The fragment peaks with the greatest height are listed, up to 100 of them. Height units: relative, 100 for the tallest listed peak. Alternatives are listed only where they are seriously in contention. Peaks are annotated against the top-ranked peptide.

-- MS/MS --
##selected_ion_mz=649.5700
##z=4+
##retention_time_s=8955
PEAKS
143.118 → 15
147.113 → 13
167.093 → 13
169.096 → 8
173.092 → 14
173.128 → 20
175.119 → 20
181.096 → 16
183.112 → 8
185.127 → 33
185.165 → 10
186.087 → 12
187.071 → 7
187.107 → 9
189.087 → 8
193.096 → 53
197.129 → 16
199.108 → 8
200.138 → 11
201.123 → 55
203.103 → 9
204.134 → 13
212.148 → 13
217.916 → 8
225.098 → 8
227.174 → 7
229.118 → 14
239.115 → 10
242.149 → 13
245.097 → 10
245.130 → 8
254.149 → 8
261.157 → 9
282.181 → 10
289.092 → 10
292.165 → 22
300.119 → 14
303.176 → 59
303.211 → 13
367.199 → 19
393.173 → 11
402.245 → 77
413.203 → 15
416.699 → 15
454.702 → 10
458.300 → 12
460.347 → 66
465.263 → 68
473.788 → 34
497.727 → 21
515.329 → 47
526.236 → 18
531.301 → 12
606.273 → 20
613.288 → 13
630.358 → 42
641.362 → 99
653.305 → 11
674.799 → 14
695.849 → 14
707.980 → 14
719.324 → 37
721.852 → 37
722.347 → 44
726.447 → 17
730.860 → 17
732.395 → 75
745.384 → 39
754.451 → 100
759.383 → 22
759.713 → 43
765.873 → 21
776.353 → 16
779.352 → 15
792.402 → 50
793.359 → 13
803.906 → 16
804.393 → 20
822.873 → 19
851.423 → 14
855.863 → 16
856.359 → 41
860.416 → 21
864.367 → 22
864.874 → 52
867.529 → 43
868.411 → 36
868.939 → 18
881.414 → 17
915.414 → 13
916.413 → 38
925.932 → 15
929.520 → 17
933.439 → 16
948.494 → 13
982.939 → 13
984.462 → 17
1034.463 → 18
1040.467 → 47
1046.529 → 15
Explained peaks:
y1: 175.119
y2: 303.176
y3: 402.245
y4: 515.329
y5: 630.358
y6: 745.384
y7: 860.416
y14++: 864.874
b5: 641.362
b6: 754.451
b7: 867.529
b13++: 803.906
b14++: 868.411
b15++: 925.932
y14-H2O++: 855.863
y14-NH3++: 856.359
b12-H2O++: 730.860
a6: 726.447
Proposed sequence: LREIELLC(cam)QEHGQEN(deam)DDLVQR
Conf.: more likely than not
Also possible: LREIELLC(cam)QEHGQENDDLVQR with an M+1 precursor - less likely
The 1 Da shift has two readings: isotope or deamidation.

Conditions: Source species: Homo sapiens. Recorded for this sample: strain: U2OS; material: whole cell lysate; method: SILAC (light vs heavy arginine), Q Exactive Top10 DDA. The peptides come from proteins digested with trypsin. Fragmentation | HCD.